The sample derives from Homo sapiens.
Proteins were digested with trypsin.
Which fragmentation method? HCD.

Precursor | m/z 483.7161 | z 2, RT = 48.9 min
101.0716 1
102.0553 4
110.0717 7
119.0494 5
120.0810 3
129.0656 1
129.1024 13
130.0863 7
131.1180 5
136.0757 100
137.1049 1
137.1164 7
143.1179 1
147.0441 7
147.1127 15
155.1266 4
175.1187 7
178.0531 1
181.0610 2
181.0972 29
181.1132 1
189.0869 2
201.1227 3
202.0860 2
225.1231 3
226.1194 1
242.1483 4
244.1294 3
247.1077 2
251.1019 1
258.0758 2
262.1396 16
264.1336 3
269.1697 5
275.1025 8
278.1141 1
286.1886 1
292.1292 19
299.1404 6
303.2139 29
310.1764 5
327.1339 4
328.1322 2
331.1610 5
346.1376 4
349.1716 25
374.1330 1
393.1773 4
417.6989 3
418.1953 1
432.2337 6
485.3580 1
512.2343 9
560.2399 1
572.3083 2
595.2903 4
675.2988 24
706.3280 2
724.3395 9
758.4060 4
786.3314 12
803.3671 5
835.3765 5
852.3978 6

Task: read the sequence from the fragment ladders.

The precursor at m/z 483.7161 with charge 2+ has a neutral mass of 965.418 Da.

y series | from C-terminus | start H2O + H+ (19.018):
y1 147.1127: +128.0949 = K
y2 262.1396: +115.0269 = possibly D
y3 349.1716: +87.0320 = S
y4 512.2343: +163.0627 = Y
y5 675.2988: +163.0645 = Y
Step from the final y ion to the whole peptide (MH+): 291.13 = tentatively Q + Y, order unknown

So far the sequence reads [291.13 Da]YYS[115.0269 Da]K, with masses in place of the unread parts.

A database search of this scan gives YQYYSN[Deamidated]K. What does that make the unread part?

291.13 = YQ (calculated 291.122)
115.0269 = N[Deamidated] (calculated 115.027)
The peptide's calculated mass is 965.413 Da.

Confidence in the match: 0.99
Ions assigned: 147.11 [y1]; 262.14 [y2]; 349.17 [y3]; 512.23 [y4]; 675.30 [y5]; 292.13 [b2]; 129.10 [y1-H2O]; 130.09 [y1-NH3]; 244.13 [y2-H2O]; 331.16 [y3-H2O]; 786.33 [y6-NH3]; 393.18 [y6-H2O++]; 275.10 [b2-NH3]; 264.13 [a2]; 251.10 [int YS]; 299.14 [int YY-CO]; 327.13 [int YY]; 101.07 [imm. Q]; 136.08 [imm. Y]